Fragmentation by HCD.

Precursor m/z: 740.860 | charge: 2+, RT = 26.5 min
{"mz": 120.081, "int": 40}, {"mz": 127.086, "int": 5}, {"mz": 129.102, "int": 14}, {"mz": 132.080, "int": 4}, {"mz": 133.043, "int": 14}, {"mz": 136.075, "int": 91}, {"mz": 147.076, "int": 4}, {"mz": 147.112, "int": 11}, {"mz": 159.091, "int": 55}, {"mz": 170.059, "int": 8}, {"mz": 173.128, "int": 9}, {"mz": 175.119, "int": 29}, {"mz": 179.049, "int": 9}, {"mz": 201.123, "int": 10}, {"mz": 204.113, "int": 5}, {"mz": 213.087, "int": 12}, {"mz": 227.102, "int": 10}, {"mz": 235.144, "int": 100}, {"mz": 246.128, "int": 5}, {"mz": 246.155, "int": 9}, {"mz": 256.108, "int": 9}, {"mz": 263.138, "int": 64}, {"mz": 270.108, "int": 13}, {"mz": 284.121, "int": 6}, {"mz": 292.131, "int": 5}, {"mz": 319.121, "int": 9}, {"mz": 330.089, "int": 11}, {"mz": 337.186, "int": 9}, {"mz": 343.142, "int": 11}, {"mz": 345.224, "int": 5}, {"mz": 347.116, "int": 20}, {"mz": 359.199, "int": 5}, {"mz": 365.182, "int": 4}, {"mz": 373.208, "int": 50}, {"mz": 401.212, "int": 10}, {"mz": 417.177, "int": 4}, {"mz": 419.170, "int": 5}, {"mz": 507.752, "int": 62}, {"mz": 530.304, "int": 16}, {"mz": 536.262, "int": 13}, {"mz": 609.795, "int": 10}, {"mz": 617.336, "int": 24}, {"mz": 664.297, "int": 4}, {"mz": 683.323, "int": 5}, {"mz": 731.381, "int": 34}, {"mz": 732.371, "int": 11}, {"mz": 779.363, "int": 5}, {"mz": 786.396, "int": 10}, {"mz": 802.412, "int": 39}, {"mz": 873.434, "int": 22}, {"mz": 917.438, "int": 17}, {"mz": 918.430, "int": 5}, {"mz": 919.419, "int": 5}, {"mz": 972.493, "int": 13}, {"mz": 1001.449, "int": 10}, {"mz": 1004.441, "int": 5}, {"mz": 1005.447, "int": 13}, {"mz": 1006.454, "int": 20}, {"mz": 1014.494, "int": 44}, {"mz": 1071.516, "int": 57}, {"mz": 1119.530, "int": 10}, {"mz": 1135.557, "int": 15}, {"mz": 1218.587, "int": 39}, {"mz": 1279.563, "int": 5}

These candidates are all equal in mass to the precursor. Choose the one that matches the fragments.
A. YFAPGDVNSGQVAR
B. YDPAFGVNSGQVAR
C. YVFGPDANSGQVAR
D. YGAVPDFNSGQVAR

Result: C, YVFGPDANSGQVAR.

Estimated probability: 0.99
Peak assignments: {"imm F": 120.081, "imm Y": 136.075, "y1": 175.119, "int(PD)": 213.087, "a2": 235.144, "y2": 246.155, "b2": 263.138, "int(GPD)": 270.108, "int(PDA)": 284.121, "y3": 345.224, "int(FGPD)": 417.177, "y10 2+": 507.752, "y5": 530.304, "y11 2+": 536.262, "y12 2+": 609.795, "y6": 617.336, "y7": 731.381, "y8": 802.412, "y9": 917.438, "y10": 1014.494, "y11": 1071.516, "y12": 1218.587}